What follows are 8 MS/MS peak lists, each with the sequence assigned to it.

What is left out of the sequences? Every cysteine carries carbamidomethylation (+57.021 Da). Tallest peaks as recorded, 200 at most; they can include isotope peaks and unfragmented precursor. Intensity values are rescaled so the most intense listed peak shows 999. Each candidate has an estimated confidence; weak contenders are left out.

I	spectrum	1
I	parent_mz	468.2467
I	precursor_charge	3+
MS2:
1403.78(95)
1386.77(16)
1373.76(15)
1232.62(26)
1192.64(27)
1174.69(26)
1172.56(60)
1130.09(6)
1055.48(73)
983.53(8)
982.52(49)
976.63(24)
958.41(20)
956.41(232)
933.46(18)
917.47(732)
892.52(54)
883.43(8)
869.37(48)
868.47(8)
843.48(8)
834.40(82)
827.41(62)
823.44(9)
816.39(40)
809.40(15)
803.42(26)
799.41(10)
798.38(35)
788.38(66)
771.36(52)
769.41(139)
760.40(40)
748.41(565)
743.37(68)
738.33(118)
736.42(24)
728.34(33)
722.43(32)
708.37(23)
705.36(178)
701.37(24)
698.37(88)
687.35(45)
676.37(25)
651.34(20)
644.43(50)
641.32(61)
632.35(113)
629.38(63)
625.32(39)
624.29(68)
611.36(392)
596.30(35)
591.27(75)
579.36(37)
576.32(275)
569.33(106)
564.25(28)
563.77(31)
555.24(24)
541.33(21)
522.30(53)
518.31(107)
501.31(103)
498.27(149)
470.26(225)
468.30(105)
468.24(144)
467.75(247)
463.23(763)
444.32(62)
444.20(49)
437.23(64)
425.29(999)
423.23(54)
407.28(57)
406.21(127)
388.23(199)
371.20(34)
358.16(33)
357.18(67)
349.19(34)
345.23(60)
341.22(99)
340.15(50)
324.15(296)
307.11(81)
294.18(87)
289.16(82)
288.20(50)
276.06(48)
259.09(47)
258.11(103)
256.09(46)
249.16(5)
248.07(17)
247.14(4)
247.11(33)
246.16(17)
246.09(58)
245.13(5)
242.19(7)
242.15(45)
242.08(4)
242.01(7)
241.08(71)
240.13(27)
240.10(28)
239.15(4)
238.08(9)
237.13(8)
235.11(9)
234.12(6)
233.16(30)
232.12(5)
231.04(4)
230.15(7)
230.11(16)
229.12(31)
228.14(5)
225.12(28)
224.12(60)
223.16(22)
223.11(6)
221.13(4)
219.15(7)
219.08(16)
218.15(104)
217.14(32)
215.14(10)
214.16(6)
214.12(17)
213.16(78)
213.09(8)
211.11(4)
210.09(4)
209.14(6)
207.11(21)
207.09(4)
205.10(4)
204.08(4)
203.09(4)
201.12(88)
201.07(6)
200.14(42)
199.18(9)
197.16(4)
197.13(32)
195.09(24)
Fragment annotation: [(218.15, "y2 +AK"), (349.19, "y3 +M"), (406.21, "y4 +G"), (463.23, "y5 +G"), (232.12, "y5++"), (576.32, "y6 +L"), (705.36, "y7 +E"), (834.40, "y8 +E"), (933.46, "y9 +V"), (213.16, "b2 +VI"), (341.22, "b3 +Q"), (470.26, "b4 +E"), (569.33, "b5 +V"), (698.37, "b6 +E"), (827.41, "b7 +E"), (200.14, "y2-H2O"), (201.12, "y2-NH3"), (687.35, "y7-H2O"), (816.39, "y8-H2O"), (1172.56, "y11-H2O"), (809.40, "b7-H2O"), (228.14, "int LGG"), (246.09, "int GGM"), (340.15, "int EVE-H2O"), (357.18, "int QEV"), (358.16, "int EVE"), (371.20, "int IQE"), (214.16, "b2 isotope"), (219.15, "y2 isotope")]
Leading candidate: VIQEVEELGGMAK (confidence 0.99)
Mass error: +0.6 ppm | Cleavages seen: 10 of 12 | Taxon: Nematostella vectensis | Order taken from the database: V1-I2, A12-K13

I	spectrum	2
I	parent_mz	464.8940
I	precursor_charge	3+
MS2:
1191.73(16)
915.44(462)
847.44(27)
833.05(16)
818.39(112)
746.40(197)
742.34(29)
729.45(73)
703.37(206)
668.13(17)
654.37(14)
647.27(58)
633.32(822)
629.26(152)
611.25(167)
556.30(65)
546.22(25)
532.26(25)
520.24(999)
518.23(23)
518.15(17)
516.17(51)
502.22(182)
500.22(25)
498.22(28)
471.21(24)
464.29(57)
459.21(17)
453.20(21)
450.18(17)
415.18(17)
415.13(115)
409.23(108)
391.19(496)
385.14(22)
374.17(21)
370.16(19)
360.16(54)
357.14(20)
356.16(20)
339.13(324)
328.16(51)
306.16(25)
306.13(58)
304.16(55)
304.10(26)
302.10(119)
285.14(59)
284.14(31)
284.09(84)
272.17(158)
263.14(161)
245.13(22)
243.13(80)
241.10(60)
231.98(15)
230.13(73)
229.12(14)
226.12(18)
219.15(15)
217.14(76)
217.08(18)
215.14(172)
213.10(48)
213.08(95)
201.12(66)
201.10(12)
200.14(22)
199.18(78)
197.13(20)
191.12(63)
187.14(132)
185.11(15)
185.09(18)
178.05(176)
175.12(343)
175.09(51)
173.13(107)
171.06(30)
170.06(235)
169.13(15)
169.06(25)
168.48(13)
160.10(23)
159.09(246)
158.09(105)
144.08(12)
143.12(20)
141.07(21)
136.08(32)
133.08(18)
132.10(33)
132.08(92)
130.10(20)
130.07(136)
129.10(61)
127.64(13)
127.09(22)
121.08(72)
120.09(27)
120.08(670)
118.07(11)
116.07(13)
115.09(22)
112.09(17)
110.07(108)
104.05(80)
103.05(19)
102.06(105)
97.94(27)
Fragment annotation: [(175.12, "y1 +R"), (304.16, "y2 +E"), (391.19, "y3 +S"), (520.24, "y4 +E"), (633.32, "y5 +L"), (746.40, "y6 +L"), (847.44, "y7 +T"), (302.10, "b3 +EGD"), (546.22, "b5 +ML"), (647.27, "b6 +T"), (158.09, "y1-NH3"), (374.17, "y3-NH3"), (502.22, "y4-H2O"), (169.06, "b2-H2O"), (284.09, "b3-H2O"), (415.13, "b4-H2O"), (629.26, "b6-H2O"), (742.34, "b7-H2O"), (102.06, "a1"), (518.23, "a5"), (459.21, "p-NH3+++"), (187.14, "int LT-CO"), (197.13, "int LT-H2O"), (215.14, "int LT"), (217.08, "int ES"), (217.14, "int ML-CO"), (243.13, "int LE"), (245.13, "int ML"), (304.10, "int GDM"), (360.16, "int DML"), (104.05, "imm(M)"), (112.09, "imm(R-NH3)")]
Leading candidate: EGDMLTLLESER (confidence 0.99)
Mass error: -0.1 ppm | Cleavages seen: 8 of 11 | Taxon: Nematostella vectensis | Order taken from the database: E1-D3, M4-L5

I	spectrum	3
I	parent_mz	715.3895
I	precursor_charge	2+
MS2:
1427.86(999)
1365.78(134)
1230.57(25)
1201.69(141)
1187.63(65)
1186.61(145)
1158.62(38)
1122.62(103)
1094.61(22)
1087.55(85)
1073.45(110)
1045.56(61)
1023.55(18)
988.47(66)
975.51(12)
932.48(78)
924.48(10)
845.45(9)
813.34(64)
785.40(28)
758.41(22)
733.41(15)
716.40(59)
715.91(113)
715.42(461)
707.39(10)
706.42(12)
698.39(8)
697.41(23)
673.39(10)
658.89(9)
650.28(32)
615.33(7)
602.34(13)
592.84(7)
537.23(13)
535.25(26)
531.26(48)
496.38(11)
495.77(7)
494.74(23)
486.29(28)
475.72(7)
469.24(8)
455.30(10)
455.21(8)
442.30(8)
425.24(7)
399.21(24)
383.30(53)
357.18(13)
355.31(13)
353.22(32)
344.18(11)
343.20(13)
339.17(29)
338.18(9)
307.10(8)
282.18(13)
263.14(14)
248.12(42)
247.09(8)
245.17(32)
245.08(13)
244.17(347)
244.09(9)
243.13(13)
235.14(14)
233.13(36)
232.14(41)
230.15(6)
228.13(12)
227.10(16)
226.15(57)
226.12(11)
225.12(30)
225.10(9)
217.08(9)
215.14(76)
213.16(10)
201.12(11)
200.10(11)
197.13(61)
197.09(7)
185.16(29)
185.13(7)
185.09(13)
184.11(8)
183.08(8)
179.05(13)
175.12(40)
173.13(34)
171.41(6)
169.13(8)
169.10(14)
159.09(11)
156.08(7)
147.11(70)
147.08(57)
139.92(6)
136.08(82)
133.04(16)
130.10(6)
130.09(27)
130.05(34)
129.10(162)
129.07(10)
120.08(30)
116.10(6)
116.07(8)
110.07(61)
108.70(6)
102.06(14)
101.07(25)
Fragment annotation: [(147.11, "y1 +K"), (244.17, "y2 +P"), (442.30, "y4 +VV"), (213.16, "b2 +IV"), (988.47, "b8"), (494.74, "b8++"), (1087.55, "b9 +V"), (1186.61, "b10 +V"), (129.10, "y1-H2O"), (130.09, "y1-NH3"), (226.15, "y2-H2O"), (425.24, "b4-CH4SO"), (924.48, "b8-CH4SO"), (1023.55, "b9-CH4SO"), (1122.62, "b10-CH4SO"), (185.16, "a2"), (1158.62, "a10"), (102.06, "imm(E)"), (130.10, "y1-H2O isotope"), (245.17, "y2 isotope")]
Leading candidate: IVM[+15.9949]ELRDDVVPK (confidence 0.90)
Mass error: -0.1 ppm | Cleavages seen: 5 of 11 | Taxon: Nematostella vectensis | Order taken from the database: I1-V2, M3-D8

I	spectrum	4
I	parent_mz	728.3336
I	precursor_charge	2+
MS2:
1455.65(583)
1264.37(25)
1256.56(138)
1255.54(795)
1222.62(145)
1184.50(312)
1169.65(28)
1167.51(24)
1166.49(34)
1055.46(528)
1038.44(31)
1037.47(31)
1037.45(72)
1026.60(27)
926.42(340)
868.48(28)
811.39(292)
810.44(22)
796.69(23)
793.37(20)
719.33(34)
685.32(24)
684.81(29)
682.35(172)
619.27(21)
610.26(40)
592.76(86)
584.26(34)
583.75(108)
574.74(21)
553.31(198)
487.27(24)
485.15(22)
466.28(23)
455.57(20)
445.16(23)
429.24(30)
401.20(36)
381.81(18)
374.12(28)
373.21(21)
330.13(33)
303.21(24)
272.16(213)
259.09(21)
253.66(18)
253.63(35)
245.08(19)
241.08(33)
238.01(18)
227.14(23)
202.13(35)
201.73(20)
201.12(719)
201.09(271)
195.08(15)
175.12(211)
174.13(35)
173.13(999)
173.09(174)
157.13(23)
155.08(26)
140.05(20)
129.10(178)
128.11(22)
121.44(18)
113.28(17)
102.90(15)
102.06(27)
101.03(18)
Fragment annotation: [(175.12, "y1 +R"), (303.21, "y2 +K"), (466.28, "y3 +Y"), (553.31, "y4 +S"), (682.35, "y5 +E"), (811.39, "y6 +E"), (926.42, "y7 +D"), (1055.46, "y8 +E"), (1184.50, "y9 +E"), (592.76, "y9++"), (1255.54, "y10 +A"), (684.81, "y11++ +L"), (201.12, "b2 +SL"), (272.16, "b3 +A"), (401.20, "b4 +E"), (1037.45, "y8-H2O"), (1166.49, "y9-H2O"), (583.75, "y9-H2O++"), (619.27, "y10-H2O++"), (173.13, "a2"), (373.21, "a4"), (719.33, "p-H2O++"), (173.09, "int AE-CO"), (201.09, "int AE"), (241.08, "int EE-H2O"), (245.08, "int ED"), (259.09, "int EE"), (330.13, "int AEE"), (374.12, "int EED"), (445.16, "int AEED"), (102.06, "imm(E)"), (174.13, "a2 isotope"), (202.13, "b2 isotope"), (584.26, "y9-H2O++ isotope")]
Leading candidate: SLAEEDEESYKR (confidence 0.99)
Mass error: +0.1 ppm | Cleavages seen: 11 of 11 | Taxon: Nematostella vectensis | Order taken from the database: none

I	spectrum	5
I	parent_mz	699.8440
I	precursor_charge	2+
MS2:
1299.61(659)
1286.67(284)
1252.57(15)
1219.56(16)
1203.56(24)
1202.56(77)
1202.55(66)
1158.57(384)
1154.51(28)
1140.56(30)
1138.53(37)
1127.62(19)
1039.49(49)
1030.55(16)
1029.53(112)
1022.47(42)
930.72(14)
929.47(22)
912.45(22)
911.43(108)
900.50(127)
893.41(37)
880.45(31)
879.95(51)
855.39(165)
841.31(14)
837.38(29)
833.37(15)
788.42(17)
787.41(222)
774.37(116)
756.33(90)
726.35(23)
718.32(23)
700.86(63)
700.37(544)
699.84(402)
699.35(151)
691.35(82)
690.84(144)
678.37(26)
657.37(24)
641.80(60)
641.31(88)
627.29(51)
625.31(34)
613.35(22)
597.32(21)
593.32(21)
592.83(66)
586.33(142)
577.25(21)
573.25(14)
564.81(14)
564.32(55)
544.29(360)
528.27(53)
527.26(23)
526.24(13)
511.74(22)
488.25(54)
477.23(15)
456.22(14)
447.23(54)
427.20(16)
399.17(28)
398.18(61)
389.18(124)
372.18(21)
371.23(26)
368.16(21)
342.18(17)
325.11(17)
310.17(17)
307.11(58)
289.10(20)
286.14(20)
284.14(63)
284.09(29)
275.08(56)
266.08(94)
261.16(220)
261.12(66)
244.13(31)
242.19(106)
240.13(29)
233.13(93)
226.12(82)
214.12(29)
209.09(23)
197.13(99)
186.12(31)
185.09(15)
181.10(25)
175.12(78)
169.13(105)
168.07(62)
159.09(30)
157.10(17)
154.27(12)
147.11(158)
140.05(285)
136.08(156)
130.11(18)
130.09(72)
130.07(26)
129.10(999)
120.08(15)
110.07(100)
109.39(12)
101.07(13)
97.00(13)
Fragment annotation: [(147.11, "y1 +K"), (261.16, "y2 +N"), (447.23, "y3 +W"), (544.29, "y4 +P"), (774.37, "y6 +TE"), (911.43, "y7 +H"), (456.22, "y7++"), (1039.49, "y8 +Q"), (1202.56, "y9 +Y"), (1299.61, "y10 +P"), (197.13, "b2 +VP"), (488.25, "b4 +YQ"), (625.31, "b5 +H"), (726.35, "b6 +T"), (855.39, "b7 +E"), (1138.53, "b9 +PW"), (1252.57, "b10 +N"), (129.10, "y1-H2O"), (130.09, "y1-NH3"), (244.13, "y2-NH3"), (527.26, "y4-NH3"), (893.41, "y7-H2O"), (1022.47, "y8-NH3"), (511.74, "y8-NH3++"), (641.31, "y10-H2O++"), (342.18, "b3-H2O"), (837.38, "b7-H2O"), (169.13, "a2"), (690.84, "p-H2O++"), (699.84, "p++"), (368.16, "int HTE"), (389.18, "int PYQ"), (398.18, "int PWN"), (526.24, "int PYQH"), (627.29, "int PYQHT"), (756.33, "int PYQHTE"), (101.07, "imm(Q)"), (110.07, "imm(H)"), (136.08, "imm(Y)"), (159.09, "imm(W)"), (130.11, "y1-H2O isotope"), (1203.56, "y9 isotope")]
Leading candidate: VPYQHTEPWNK (confidence 0.99)
Mass error: +0.5 ppm | Cleavages seen: 10 of 10 | Taxon: Nematostella vectensis | Order taken from the database: none

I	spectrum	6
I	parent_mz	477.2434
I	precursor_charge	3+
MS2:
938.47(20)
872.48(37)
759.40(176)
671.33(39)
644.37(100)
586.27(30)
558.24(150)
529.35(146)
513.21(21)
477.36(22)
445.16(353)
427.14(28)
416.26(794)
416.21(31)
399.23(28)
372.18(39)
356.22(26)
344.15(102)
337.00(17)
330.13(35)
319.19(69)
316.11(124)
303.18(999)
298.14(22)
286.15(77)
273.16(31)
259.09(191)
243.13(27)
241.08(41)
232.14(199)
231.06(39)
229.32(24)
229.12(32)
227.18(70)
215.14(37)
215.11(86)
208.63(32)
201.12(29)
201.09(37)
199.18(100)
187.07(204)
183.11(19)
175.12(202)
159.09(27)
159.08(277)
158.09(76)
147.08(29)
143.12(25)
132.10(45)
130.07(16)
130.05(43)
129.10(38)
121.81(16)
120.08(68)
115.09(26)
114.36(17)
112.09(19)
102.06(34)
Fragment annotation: [(175.12, "y1 +R"), (232.14, "y2 +G"), (303.18, "y3 +A"), (416.26, "y4 +I"), (208.63, "y4++"), (529.35, "y5 +L"), (644.37, "y6 +D"), (759.40, "y7 +D"), (872.48, "y8 +I"), (187.07, "b2 +DA"), (316.11, "b3 +E"), (445.16, "b4 +E"), (558.24, "b5 +I"), (671.33, "b6 +I"), (158.09, "y1-NH3"), (215.11, "y2-NH3"), (286.15, "y3-NH3"), (399.23, "y4-NH3"), (427.14, "b4-H2O"), (159.08, "a2"), (199.18, "int II-CO"), (201.09, "int AE"), (201.12, "int ID-CO"), (215.14, "int EI-CO"), (227.18, "int II"), (229.12, "int ID"), (231.06, "int DD"), (241.08, "int EE-H2O"), (243.13, "int EI"), (259.09, "int EE"), (330.13, "int AEE"), (344.15, "int IDD"), (356.22, "int EII"), (372.18, "int EEI"), (102.06, "imm(E)"), (112.09, "imm(R-NH3)")]
Leading candidate: DAEEIIDDLIAGR (confidence 0.99)
Mass error: -0.9 ppm | Cleavages seen: 11 of 12 | Taxon: Nematostella vectensis | Order taken from the database: D1-A2

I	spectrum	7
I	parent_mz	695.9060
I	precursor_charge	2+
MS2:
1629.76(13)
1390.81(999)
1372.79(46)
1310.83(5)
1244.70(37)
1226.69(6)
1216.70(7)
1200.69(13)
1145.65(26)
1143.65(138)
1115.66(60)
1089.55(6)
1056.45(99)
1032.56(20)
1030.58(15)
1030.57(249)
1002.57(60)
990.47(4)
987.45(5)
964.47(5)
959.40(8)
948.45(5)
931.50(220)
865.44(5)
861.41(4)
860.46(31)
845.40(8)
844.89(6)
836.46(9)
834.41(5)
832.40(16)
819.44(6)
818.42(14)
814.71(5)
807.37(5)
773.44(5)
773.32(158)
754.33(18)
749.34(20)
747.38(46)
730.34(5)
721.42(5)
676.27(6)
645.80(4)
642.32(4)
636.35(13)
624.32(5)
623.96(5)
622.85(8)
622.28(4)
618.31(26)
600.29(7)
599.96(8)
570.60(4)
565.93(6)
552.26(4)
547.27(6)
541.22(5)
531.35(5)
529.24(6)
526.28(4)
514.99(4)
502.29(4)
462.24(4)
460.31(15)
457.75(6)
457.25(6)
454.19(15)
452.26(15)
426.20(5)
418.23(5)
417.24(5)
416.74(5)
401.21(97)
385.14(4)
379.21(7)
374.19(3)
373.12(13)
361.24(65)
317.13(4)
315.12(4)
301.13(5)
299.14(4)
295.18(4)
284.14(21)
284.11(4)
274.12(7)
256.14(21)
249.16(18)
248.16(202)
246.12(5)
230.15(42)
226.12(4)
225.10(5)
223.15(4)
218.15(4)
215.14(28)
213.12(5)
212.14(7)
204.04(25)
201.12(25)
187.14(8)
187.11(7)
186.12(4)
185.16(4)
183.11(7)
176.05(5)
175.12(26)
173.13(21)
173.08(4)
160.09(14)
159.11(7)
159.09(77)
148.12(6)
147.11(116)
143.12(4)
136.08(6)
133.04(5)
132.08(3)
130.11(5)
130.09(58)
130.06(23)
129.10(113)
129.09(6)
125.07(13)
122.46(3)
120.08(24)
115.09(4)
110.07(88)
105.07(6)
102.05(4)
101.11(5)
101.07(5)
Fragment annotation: [(147.11, "y1 +K"), (248.16, "y2 +T"), (361.24, "y3 +I"), (460.31, "y4 +V"), (531.35, "y5 +A"), (201.12, "b2 +SL"), (747.38, "b6"), (374.19, "b6++"), (860.46, "b7 +I"), (931.50, "b8 +A"), (1030.57, "b9 +V"), (1143.65, "b10 +I"), (1244.70, "b11 +T"), (622.85, "b11++"), (129.10, "y1-H2O"), (130.09, "y1-NH3"), (230.15, "y2-H2O"), (452.26, "y8-NH3++"), (183.11, "b2-H2O"), (457.25, "b8-H2O++"), (1226.69, "b11-H2O"), (173.13, "a2"), (1002.57, "a9"), (1115.66, "a10"), (1216.70, "a11"), (1390.81, "p"), (101.11, "imm(K)"), (102.05, "imm(E)"), (120.08, "imm(F)"), (130.11, "y1-H2O isotope"), (148.12, "y1 isotope"), (249.16, "y2 isotope"), (457.75, "b8-H2O++ isotope")]
Leading candidate: SLNRFEIAVITK (confidence 0.99)
Mass error: -0.4 ppm | Cleavages seen: 7 of 11 | Taxon: Nematostella vectensis | Order taken from the database: S1-L2, N3-E6

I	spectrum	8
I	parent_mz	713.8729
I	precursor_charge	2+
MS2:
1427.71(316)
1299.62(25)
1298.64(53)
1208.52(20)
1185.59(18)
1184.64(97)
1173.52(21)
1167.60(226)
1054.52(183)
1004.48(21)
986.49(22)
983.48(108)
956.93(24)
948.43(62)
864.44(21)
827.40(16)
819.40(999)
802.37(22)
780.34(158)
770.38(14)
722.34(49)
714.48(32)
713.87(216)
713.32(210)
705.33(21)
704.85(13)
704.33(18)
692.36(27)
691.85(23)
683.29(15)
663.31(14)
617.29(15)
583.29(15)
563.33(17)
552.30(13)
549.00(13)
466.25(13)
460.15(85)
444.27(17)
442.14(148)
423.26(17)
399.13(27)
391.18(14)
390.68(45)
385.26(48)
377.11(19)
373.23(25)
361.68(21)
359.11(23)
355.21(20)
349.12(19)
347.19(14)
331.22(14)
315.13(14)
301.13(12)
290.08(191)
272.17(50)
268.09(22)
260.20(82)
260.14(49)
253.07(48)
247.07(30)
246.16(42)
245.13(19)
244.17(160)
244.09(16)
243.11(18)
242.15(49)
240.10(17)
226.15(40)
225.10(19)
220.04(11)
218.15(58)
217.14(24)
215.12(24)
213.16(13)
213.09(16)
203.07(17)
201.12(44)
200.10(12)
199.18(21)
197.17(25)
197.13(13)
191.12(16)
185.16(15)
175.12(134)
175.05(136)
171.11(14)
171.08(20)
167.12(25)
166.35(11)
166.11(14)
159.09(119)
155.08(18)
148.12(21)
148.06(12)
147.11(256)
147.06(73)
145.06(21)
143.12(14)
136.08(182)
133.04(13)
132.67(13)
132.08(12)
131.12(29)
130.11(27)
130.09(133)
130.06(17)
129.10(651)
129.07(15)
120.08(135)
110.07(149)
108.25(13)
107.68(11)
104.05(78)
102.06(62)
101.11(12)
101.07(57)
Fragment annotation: [(147.11, "y1 +K"), (260.20, "y2 +L"), (423.26, "y3 +Y"), (552.30, "y4 +E"), (983.48, "y8"), (1054.52, "y9 +A"), (1167.60, "y10 +L"), (1298.64, "y11 +M"), (260.14, "b2 +KM"), (373.23, "b3 +L"), (444.27, "b4 +A"), (1004.48, "b9"), (129.10, "y1-H2O"), (130.09, "y1-NH3"), (243.11, "b2-NH3"), (355.21, "b3-H2O"), (986.49, "b9-H2O"), (101.11, "a1"), (242.15, "int LAG"), (102.06, "imm(E)"), (104.05, "imm(M)"), (136.08, "imm(Y)"), (159.09, "imm(W)"), (130.11, "y1-H2O isotope"), (148.12, "y1 isotope")]
Leading candidate: KMLAGSTWEYLK (confidence 0.99)
Mass error: -1.0 ppm | Cleavages seen: 8 of 11 | Taxon: Nematostella vectensis | Order taken from the database: G5-W8

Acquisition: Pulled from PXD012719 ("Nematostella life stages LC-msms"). Sample: Nematostella vectensis. The peptides come from proteins digested with trypsin. MS instrument: Q Exactive. These are deconvoluted peaks, so an ion of higher charge, the precursor included, can appear at its 1+ m/z.